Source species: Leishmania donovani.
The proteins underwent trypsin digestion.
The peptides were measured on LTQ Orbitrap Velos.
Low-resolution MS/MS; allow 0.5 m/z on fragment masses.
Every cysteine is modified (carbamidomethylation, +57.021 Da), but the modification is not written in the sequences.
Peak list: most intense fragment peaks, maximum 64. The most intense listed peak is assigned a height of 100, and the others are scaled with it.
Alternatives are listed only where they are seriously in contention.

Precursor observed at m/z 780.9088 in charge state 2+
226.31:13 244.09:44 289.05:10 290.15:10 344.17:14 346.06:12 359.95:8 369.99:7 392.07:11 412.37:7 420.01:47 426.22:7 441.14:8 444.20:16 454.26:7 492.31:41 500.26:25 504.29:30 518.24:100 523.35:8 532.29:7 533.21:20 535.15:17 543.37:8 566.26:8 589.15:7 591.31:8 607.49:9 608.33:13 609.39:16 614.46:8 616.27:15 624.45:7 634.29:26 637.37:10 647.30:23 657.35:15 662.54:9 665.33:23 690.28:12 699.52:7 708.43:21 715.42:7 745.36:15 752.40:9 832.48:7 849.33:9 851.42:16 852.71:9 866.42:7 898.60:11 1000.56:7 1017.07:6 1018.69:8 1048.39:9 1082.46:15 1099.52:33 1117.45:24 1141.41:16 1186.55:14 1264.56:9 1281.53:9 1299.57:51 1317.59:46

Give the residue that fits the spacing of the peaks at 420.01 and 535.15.
The two peaks differ by 115.14; this matches aspartate (D), residue mass 115.03.

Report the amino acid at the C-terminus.
Lysine (K)

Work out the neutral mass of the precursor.
First m/z − 1.00728, then × 2: 1559.803 Da.

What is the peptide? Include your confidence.
ASFNDQQLNVSIPK
Confidence: 99%
Runners-up: none

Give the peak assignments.
244.09 (y2), 444.20 (y4), 543.37 (y5), 657.35 (y6), 898.60 (y8), 1141.41 (y10), 745.36 (y13^2), 420.01 (b4), 535.15 (b5), 1117.45 (b10), 1317.59 (b12), 426.22 (y4-H2O), 752.40 (y7-H2O), 518.24 (b5-NH3), 1000.56 (b9-H2O), 1099.52 (b10-H2O), 1186.55 (b11-H2O), 1299.57 (b12-H2O), 392.07 (a4)

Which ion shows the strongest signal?
The ion observed at m/z 518.24 is b5-NH3. It represents the first 5 residues (ASFND), charge 1+ after loss of ammonia.

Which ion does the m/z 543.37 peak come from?
For m/z 543.37, the assignment is y5: the last 5 residues (VSIPK), charge 1+.

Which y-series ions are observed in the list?
y2, y4, y5, y6, y8, y10 and y13.